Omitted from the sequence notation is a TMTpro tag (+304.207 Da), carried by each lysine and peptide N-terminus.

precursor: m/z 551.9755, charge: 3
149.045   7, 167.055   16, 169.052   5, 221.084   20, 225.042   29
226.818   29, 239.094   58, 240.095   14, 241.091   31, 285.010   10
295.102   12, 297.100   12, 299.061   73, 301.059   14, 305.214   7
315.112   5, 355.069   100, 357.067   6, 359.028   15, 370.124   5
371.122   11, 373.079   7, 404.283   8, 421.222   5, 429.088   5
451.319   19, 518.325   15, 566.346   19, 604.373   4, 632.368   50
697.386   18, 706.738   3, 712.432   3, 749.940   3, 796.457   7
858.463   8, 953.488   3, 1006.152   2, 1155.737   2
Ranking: {"VNNPEVMDK": "99%"}
Modifications: only the fixed ones
Elemental formula: C59[13C]14H122N14[15N]4O22S
Monoisotopic mass: 1652.9053 Da
Precursor mass error: -0.4 ppm
Intensity explained: 23%
Bond coverage: 7 of 8
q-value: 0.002
Observed mass: 1652.905 Da
Marked peaks: 305.214 whole tag, 404.283 b1+, 451.319 y1+, 518.325 b2+, 566.346 y2+, 604.373 a3+, 632.368 b3+, 697.386 y3+, 796.457 y4+, 858.463 b5+

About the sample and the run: Proteolytic enzyme: trypsin. The spectra were recorded on Orbitrap Fusion Lumos.